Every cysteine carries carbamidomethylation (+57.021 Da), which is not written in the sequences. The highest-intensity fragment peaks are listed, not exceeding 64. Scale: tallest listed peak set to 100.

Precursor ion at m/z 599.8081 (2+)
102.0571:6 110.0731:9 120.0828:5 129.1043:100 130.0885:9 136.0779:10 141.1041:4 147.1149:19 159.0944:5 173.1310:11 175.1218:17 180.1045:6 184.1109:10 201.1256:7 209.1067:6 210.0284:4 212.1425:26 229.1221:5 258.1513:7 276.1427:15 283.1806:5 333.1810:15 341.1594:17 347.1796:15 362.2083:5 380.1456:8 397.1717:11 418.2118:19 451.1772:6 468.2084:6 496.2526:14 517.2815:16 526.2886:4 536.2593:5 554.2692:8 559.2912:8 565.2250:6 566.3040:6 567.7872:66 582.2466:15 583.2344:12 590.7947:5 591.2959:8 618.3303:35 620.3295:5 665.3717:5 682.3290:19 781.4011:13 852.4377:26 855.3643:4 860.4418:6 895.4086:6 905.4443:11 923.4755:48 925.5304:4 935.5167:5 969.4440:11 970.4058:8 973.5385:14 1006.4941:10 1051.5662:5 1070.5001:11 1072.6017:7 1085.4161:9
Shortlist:
  M(ox)KAAVWYGEK (confident, 99%)
Intensity explained: 48%; Backbone bonds with an ion: 8 of 9; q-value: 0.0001; Organism: Brochothrix thermosphacta; Neutral mass: 1197.602 Da; Order taken from the database: G8-E9
Fragment matches:
* 147.1149 = y1
* 333.1810 = y3
* 496.2526 = y4
* 682.3290 = y5
* 781.4011 = y6
* 852.4377 = y7
* 923.4755 = y8
* 1051.5662 = y9
* 526.2886 = y9 2+
* 276.1427 = b2
* 347.1796 = b3
* 517.2815 = b5
* 129.1043 = y1-H2O
* 130.0885 = y1-NH3
* 258.1513 = y2-H2O
* 212.1425 = b2-CH4SO
* 283.1806 = b3-CH4SO
* 905.4443 = b8-H2O
* 591.2959 = precursor-NH3 2+
* 102.0571 = immonium E
* 136.0779 = immonium Y
* 159.0944 = immonium W

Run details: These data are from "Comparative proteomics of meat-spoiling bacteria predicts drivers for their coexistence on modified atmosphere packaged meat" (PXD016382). The sample: material: bacterial cells; medium: meat simulation medium; time: exponential growth phase. The protease used was trypsin. MS/MS on Q Exactive HF-X, fragmentation by HCD.